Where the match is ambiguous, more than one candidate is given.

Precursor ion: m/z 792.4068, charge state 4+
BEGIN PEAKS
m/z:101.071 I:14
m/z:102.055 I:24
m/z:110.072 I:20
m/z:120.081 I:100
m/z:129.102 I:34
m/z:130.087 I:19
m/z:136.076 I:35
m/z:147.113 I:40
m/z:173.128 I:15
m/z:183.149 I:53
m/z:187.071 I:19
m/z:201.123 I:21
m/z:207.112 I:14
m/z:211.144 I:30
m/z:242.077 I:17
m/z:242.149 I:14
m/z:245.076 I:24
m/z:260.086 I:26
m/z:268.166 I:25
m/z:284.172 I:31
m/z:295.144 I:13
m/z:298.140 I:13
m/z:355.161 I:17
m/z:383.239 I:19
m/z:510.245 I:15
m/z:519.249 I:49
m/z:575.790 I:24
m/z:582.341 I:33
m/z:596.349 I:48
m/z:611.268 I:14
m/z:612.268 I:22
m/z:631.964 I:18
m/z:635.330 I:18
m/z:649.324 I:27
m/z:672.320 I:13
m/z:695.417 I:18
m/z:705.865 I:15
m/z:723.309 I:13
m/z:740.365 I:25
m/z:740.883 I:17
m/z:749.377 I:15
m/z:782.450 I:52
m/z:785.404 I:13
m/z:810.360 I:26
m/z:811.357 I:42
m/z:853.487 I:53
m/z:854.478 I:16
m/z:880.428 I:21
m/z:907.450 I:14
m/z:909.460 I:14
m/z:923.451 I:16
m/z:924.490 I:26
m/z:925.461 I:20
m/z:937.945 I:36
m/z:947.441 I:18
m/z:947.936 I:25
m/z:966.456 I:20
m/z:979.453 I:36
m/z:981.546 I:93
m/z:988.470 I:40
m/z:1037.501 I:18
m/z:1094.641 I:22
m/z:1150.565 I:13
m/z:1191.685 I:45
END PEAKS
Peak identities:
| m/z | ion |
|---|---|
| 147.113 | y1 |
| 284.172 | y2 |
| 383.239 | y3 |
| 582.341 | y5 |
| 695.417 | y6 |
| 782.450 | y7 |
| 853.487 | y8 |
| 981.546 | y10 |
| 1094.641 | y11 |
| 1191.685 | y12 |
| 596.349 | y12++ |
| 245.076 | b2 |
| 672.320 | b6 |
| 785.404 | b7 |
| 1037.501 | b9 |
| 519.249 | b9++ |
| 1150.565 | b10 |
| 575.790 | b10++ |
| 649.324 | b11++ |
| 705.865 | b12++ |
| 749.377 | b13++ |
| 880.428 | b15++ |
| 937.945 | b16++ |
| 988.470 | b17++ |
| 129.102 | y1-H2O |
| 130.087 | y1-NH3 |
| 510.245 | b9-H2O++ |
| 979.453 | b17-H2O++ |
| 102.055 | a1 |
| 173.128 | int(LS-CO) |
| 183.149 | int(PL-CO) |
| 201.123 | int(LS) |
| 211.144 | int(PL) |
| 242.149 | int(LGA) |
| 268.166 | int(PLG) |
| 101.071 | imm Q |
| 110.072 | imm H |
| 120.081 | imm F |
Match: EDLGKEIHDLFLSFDDTPLGAASLAQVHK, confident, 99%
Modifications: none; Formula: C142H220N36O46; Calculated mass: 3165.5982 Da; Precursor error: -0.0 ppm; Backbone bonds with an ion: 20 of 28; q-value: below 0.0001; Protein's organism: Mus musculus; Order not fixed by the main ion series: E1-D2, L3-E6, H8-D9, F14-D15, G20-A21, A25-Q26

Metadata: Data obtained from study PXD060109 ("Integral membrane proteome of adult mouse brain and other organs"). Source organism: Mus musculus. Conditions of this sample: genotype: wild type; material: forebrain; extract: integral membrane fraction (carbonate-extracted); time: adult. Digestion enzyme: trypsin.